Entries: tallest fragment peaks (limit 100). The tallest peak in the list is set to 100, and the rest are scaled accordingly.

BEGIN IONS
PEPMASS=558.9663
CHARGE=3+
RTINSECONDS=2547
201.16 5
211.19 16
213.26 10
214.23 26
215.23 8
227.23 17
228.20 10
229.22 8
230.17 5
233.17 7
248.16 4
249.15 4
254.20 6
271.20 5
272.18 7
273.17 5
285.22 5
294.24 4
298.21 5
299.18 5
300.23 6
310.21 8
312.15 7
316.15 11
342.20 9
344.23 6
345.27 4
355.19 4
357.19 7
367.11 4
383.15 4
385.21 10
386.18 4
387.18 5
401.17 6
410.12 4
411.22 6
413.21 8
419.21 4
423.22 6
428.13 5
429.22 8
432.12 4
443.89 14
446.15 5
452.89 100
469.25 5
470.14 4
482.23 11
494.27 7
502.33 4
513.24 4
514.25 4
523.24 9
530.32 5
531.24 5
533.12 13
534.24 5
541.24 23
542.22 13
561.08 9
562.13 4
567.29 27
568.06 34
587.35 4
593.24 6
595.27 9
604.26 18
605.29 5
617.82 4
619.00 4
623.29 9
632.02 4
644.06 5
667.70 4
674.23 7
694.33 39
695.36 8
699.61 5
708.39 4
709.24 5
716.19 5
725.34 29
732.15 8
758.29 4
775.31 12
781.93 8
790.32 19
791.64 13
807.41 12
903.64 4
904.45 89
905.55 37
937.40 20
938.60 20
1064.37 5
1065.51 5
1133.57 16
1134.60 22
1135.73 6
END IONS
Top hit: LIDAEPVFWANSGKK
Posterior probability: 0.99
Calculated mass: 1673.8777 Da; Backbone bonds with an ion: 9 of 14; Protein's organism: Bacillus subtilis; Precursor neutral mass: 1673.877 Da; Order not shown by the fragments: P6-V7, S12-K15
Fragment annotation: b2 (227.23); b3 (342.20); a4 (385.21); y4-H2O (401.17); b4 (413.21); y4 (419.21); y8^2+ (469.25); y5 (533.12); y5 isotope (534.24); y10^2+ (567.29); y6 (604.26); y6 isotope (605.29); y13^2+ (725.34); y7 (790.32); y8 (937.40); y10 (1133.57)

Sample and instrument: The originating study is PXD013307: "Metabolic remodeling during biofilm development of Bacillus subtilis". Organism of origin: Bacillus subtilis subsp. subtilis NCIB 3610 = ATCC 6051 = DSM 10. Conditions of this sample: strain: NCIB 3610; material: pellicle biofilm cells; time: 32 h. Digested with trypsin. Tandem mass spectra were obtained by HCD. The fragment scans are low resolution (about ±0.5 m/z).